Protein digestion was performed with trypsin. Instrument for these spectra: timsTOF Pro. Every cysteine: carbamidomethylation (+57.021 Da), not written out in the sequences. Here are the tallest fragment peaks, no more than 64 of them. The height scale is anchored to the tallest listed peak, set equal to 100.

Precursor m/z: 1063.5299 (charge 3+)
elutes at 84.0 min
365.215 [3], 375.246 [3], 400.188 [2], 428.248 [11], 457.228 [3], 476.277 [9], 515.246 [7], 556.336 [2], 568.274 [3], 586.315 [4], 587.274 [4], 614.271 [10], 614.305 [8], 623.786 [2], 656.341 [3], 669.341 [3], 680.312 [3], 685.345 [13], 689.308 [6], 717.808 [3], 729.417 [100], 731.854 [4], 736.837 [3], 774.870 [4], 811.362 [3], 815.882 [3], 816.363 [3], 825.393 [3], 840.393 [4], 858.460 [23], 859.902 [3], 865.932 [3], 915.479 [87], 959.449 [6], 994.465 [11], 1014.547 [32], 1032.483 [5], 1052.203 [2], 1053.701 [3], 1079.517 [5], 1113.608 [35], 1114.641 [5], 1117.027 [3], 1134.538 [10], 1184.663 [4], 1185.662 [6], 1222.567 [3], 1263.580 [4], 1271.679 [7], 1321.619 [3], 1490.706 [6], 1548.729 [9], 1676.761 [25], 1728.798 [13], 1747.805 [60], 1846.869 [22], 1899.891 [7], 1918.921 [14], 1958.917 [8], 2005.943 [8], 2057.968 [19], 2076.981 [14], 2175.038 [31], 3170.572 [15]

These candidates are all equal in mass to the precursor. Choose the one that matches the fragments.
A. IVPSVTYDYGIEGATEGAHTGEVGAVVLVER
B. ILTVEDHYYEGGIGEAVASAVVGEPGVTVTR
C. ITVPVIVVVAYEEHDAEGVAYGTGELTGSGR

Answer B: ILTVEDHYYEGGIGEAVASAVVGEPGVTVTR. b and y ion matches: 0 for A, 19 for B and 0 for C.

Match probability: 99%
Peak annotations: [(729.42, "y7"), (915.48, "y9"), (1747.81, "b16"), (1113.61, "y11"), (1014.55, "y10"), (2175.04, "b21"), (1676.76, "b15"), (858.46, "y8"), (1846.87, "b17"), (2057.97, "b20-H2O"), (1134.54, "b9"), (476.28, "y4"), (1271.68, "y13"), (1899.89, "b18-H2O"), (1490.71, "b13"), (1185.66, "y12 M+1"), (959.45, "b18 2+"), (689.31, "b12 2+"), (1184.66, "y12"), (1263.58, "b10"), (680.31, "b12-H2O 2+"), (736.84, "b13-H2O 2+"), (365.22, "y7 2+"), (556.34, "b5")]